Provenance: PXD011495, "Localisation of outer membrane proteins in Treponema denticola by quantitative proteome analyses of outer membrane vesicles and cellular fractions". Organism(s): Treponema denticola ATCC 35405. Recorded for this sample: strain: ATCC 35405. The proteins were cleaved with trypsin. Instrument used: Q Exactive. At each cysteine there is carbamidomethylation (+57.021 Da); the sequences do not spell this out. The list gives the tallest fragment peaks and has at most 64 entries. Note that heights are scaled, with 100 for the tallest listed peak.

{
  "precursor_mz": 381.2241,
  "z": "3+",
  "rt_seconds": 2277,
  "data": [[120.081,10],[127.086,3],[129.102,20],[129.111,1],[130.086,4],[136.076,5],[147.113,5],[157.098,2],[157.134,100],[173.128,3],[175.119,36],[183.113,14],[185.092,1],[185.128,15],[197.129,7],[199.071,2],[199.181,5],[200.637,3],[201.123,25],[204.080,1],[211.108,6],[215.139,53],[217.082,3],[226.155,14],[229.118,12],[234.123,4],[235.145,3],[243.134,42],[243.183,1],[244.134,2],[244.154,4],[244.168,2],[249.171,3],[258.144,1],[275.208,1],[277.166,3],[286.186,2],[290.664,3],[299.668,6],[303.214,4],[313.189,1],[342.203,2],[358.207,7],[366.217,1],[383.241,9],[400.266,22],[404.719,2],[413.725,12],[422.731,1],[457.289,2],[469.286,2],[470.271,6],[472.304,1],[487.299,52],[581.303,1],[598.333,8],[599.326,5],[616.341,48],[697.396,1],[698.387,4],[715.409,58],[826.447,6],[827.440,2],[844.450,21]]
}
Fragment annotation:
175.12 y1+ +R
303.21 y2+ +K
400.27 y3+ +P
200.64 y3++
487.30 y4+ +S
244.15 y4++
616.34 y5+ +E
715.41 y6+ +V
358.21 y6++
844.45 y7+ +E
422.73 y7++
185.13 b2+ +AI
286.19 y2-NH3+
383.24 y3-NH3+
469.29 y4-H2O+
470.27 y4-NH3+
235.15 y4-H2O++
598.33 y5-H2O+
299.67 y5-H2O++
697.40 y6-H2O+
698.39 y6-NH3+
826.45 y7-H2O+
413.73 y7-H2O++
157.13 a2+
157.10 int SP-CO
185.09 int SP
199.07 int ES-H2O
201.12 int EV-CO
211.11 int EV-H2O
215.14 int LE-CO
217.08 int ES
226.16 int PK
229.12 int EV
243.13 int LE
313.19 int SPK
342.20 int LEV
Ranked matches:
1. AILEVESPKR: 99%
Share of listed intensity explained: 84%
From protein: M18 family aminopeptidase (TDE_2589, Q73K28)
Protein positions: 280-289
Taxon: Treponema denticola
Observed mass: 1140.650 Da
Residues whose order the peaks leave open: A1-I2